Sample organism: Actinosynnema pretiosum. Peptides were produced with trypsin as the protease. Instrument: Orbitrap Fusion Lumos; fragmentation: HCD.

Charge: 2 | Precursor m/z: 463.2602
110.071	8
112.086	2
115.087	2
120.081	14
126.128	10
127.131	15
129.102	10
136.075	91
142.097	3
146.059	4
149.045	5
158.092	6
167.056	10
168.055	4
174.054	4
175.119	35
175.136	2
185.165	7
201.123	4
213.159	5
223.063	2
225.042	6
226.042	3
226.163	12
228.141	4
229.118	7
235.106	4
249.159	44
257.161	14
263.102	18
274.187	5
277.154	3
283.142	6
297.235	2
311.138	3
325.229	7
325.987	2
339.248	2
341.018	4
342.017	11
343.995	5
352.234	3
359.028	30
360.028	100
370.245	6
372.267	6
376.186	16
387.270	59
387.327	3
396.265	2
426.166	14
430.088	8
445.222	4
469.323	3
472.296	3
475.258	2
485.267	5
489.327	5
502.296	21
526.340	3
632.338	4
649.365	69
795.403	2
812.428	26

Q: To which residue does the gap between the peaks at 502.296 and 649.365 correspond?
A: The residue mass of phenylalanine (F) is 147.068, which matches the gap of 147.069.

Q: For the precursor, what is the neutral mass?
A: Multiplying (m/z − 1.00728) by 2 gives a neutral mass of 924.506 Da.

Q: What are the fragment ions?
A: y1 175.119, y2 274.187, y3 387.270, y4 502.296, y5 649.365, y6 812.428, b2 277.154, y1-NH3 158.092, y2-NH3 257.161, y3-NH3 370.245, y4-NH3 485.267, y5-NH3 632.338, y6-NH3 795.403, a2 249.159, int. LV-CO 185.165, int. DL-CO 201.123, int. LV 213.159, int. DL 229.118, int. FD-CO 235.106, int. FD 263.102, int. YF-CO 283.142, int. YF 311.138, int. FDL 376.186, int. YFD 426.166, int. FDLV 475.258, imm. R-NH3 112.086, imm. F 120.081, imm. Y 136.075

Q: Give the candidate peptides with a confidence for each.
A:
1. LYFDLVR: 99%

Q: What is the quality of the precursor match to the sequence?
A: The computed m/z is 463.2607; the error is therefore -1.1 ppm.

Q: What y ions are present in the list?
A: y1, y2, y3, y4, y5 and y6.